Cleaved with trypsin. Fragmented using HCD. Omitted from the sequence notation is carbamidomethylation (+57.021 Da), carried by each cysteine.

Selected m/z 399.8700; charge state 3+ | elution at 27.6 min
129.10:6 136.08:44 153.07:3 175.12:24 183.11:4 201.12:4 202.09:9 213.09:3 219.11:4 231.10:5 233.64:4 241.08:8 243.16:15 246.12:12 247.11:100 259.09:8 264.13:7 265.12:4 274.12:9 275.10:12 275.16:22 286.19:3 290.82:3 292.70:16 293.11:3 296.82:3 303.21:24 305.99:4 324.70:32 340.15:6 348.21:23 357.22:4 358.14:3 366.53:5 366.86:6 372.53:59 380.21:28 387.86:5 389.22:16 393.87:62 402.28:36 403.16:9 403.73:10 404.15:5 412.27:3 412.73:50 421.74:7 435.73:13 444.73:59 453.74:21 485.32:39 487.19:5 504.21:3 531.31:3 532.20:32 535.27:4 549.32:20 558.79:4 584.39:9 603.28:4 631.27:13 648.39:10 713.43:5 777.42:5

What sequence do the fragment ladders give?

The precursor appears at m/z 399.8700 with charge 3+; its neutral mass is 1196.588 Da.

y ladder, starting at 19.018 for water plus a proton, read from the C-terminus:
y1 175.12: +156.10 = R
y2 303.21: +128.09 = K
y3 402.28: +99.07 = V
y4 549.32: +147.04 = M(+15.99)
y5 648.39: +99.07 = V
y6 777.42: +129.03 = E
The gap from the last y ion to the whole peptide (MH+) is 420.18, which corresponds to an open gap

Putting the steps together: <gap 420.18>EVM[+15.9949]VKR. This is not a full sequence.

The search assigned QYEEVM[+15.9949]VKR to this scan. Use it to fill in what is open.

QYE weighs 420.164, for the gap of 420.18.
Its calculated mass is 1196.586 Da, and the precursor gives 1196.588.

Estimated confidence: firm
Peak identities:
136.08  Imm-Y
175.12  y1
231.10  internal EE-28
241.08  internal EE-18
243.16  y4-64^2
259.09  internal EE
264.13  a2
265.12  internal YE-28
274.12  b2-18
275.10  b2-17
275.16  y4^2
286.19  y2-17
292.70  y5-64^2
293.11  internal YE
303.21  y2
324.70  y5^2
357.22  y6-64^2
380.21  y6-18^2
389.22  y6^2
393.87  precursor-18^3
402.28  y3
403.16  b3-18
404.15  b3-17
421.74  y7-64^2
444.73  y7-18^2
453.74  y7^2
485.32  y4-64
531.31  y4-18
532.20  b4-18
535.27  y8^2
549.32  y4
584.39  y5-64
631.27  b5-18
648.39  y5
713.43  y6-64
777.42  y6